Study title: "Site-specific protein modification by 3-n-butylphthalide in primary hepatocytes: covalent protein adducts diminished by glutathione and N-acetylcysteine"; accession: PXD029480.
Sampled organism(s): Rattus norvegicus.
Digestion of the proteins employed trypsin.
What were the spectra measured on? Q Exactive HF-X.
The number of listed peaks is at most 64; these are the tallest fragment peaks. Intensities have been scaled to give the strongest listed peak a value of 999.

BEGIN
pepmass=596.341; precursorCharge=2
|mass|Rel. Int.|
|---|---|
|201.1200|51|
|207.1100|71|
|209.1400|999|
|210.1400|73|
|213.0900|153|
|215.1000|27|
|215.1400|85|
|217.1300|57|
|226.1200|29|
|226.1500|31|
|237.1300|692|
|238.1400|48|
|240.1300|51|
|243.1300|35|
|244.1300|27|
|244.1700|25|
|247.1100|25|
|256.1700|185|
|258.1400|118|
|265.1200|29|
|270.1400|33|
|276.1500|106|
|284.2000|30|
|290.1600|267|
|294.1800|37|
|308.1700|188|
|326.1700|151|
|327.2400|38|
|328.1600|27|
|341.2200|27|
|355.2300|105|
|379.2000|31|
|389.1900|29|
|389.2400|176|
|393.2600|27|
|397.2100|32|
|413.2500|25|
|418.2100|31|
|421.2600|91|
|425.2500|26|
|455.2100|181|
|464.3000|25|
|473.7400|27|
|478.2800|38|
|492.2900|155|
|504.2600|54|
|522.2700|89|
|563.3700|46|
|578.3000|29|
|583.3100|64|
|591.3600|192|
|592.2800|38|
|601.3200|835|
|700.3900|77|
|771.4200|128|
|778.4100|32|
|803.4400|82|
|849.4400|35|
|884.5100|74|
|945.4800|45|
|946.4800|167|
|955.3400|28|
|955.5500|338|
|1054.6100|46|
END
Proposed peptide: HVAIAVPDLEK
Confidence in the match: 99%
Also possible: nothing close
Molecular formula: C54H90N14O16
Calculated mass: 1190.6659 Da
Explained intensity: 72%
Protein match: Methylmalonyl CoA epimerase (Mcee, A0A8I6AMQ5)
Residues: 112-122
Measured neutral mass: 1190.667 Da
Cleavage: one end was not made by the enzyme
Peak assignments: 209.1400 (a2); 237.1300 (b2); 258.1400 (y2-H2O); 276.1500 (y2); 290.1600 (b3-H2O); 308.1700 (b3); 326.1700 (internal PDL); 389.2400 (y3); 393.2600 (a4); 421.2600 (b4); 455.2100 (internal PDLE); 464.3000 (a5); 478.2800 (y9++); 492.2900 (b5); 504.2600 (y4); 583.3100 (y5-H2O); 591.3600 (b6); 601.3200 (y5); 700.3900 (y6); 771.4200 (y7); 803.4400 (b8); 884.5100 (y8); 955.5500 (y9); 1054.6100 (y10)